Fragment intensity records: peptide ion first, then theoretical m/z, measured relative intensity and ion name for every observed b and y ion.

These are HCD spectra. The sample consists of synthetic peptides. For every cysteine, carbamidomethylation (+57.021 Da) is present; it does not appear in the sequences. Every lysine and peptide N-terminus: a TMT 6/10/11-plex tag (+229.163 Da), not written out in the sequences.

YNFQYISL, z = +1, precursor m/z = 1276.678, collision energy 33
-----
393.234, 24 (b1)
507.276, 46 (b2)
654.345, 37 (b3)
782.403, 100 (b4)
945.467, 77 (b5)
1058.551, 31 (b6)
1145.583, 13 (b7)
-----

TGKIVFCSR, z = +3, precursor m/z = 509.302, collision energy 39
-----
175.119, 89 (y1)
262.151, 15 (y2)
331.218, 16 (b1)
373.252, 26 (b3²⁺)
388.239, 10 (b2)
422.182, 11 (y3)
429.794, 75 (b4²⁺)
479.328, 100 (b5²⁺)
552.863, 60 (b6²⁺)
569.250, 18 (y4)
569.834, 12 (y7²⁺)
598.345, 31 (y8²⁺)
632.878, 24 (b7²⁺)
668.318, 15 (y5)
676.394, 44 (b8²⁺)
781.403, 11 (y6)
-----

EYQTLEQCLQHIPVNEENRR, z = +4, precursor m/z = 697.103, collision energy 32
-----
175.119, 20 (y1)
223.135, 11 (y3²⁺)
235.121, 3 (y5³⁺)
287.656, 6 (y4²⁺)
359.213, 11 (b1)
421.890, 9 (y10³⁺)
445.263, 6 (y3)
502.271, 6 (y12³⁺)
507.260, 71 (y8²⁺)
522.276, 21 (b2)
555.614, 7 (y13³⁺)
563.802, 48 (y9²⁺)
598.301, 6 (y14³⁺)
632.331, 83 (y10²⁺)
650.335, 54 (b3)
679.009, 4 (y16³⁺)
696.361, 60 (y11²⁺)
751.382, 100 (b4)
752.903, 54 (y12²⁺)
832.918, 74 (y13²⁺)
864.466, 60 (b5)
886.946, 7 (b12²⁺)
896.947, 44 (y14²⁺)
961.469, 52 (y15²⁺)
993.509, 53 (b6)
1013.512, 15 (y8)
1018.011, 8 (y16²⁺)
1068.534, 7 (y17²⁺)
1121.568, 18 (b7)
1281.598, 8 (b8)
-----

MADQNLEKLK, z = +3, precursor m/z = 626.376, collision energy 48
-----
361.211, 61 (b1)
376.276, 64 (y1)
423.812, 8 (y3²⁺)
432.248, 30 (b2)
489.360, 31 (y2)
544.876, 2 (y5²⁺)
547.275, 100 (b3)
601.897, 2 (y6²⁺)
665.927, 3 (y7²⁺)
675.333, 23 (b4)
694.884, 1 (b8²⁺)
758.959, 2 (y9²⁺)
789.376, 32 (b5)
846.618, 3 (y3)
902.460, 8 (b6)
975.660, 4 (y4)
1031.503, 10 (b7)
1088.744, 2 (y5)
-----

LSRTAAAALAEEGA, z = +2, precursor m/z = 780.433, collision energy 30
-----
147.076, 9 (y2)
276.119, 7 (y3)
343.254, 6 (b1)
405.162, 3 (y4)
430.286, 1 (b2)
450.777, 4 (b7²⁺)
476.199, 3 (y5)
486.295, 17 (b8²⁺)
542.837, 36 (b9²⁺)
578.356, 46 (b10²⁺)
586.387, 1 (b3)
589.283, 2 (y6)
642.877, 95 (b11²⁺)
707.399, 100 (b12²⁺)
735.909, 48 (b13²⁺)
829.509, 3 (b6)
900.546, 4 (b7)
971.584, 8 (b8)
1084.668, 10 (b9)
1155.705, 10 (b10)
1217.612, 2 (y13)
1284.747, 8 (b11)
-----

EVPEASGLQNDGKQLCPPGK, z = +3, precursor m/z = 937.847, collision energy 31
-----
359.213, 39 (b1)
376.276, 17 (y1)
458.281, 61 (b2)
530.350, 11 (y3)
627.403, 100 (y4)
684.377, 11 (b4)
721.931, 94 (y9²⁺)
755.414, 11 (b5)
779.445, 6 (y10²⁺)
787.433, 28 (y5)
836.466, 11 (y11²⁺)
842.446, 6 (b6)
892.483, 17 (b13²⁺)
899.467, 6 (b7)
900.517, 17 (y6)
956.512, 28 (b14²⁺)
985.548, 11 (y14²⁺)
1012.551, 17 (b8)
1013.055, 22 (b15²⁺)
1028.576, 11 (y7)
1029.064, 6 (y15²⁺)
1064.583, 11 (y16²⁺)
1093.070, 56 (b16²⁺)
1177.631, 78 (y18²⁺)
1218.633, 6 (b19²⁺)
1227.165, 11 (y19²⁺)
1369.680, 33 (b11)
-----

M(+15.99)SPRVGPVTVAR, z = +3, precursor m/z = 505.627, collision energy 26
-----
175.119, 100 (y1)
359.199, 50 (b4²⁺)
526.322, 50 (y10²⁺)
635.363, 50 (b10²⁺)
670.882, 100 (b11²⁺)
-----

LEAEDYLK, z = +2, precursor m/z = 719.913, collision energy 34
-----
343.254, 41 (b1)
376.276, 58 (y1)
472.297, 49 (b2)
489.360, 14 (y2)
543.334, 17 (b3)
652.423, 74 (y3)
672.377, 25 (b4)
767.450, 25 (y4)
787.404, 100 (b5)
896.493, 19 (y5)
950.467, 29 (b6)
967.530, 41 (y6)
1063.551, 28 (b7)
1096.572, 47 (y7)
-----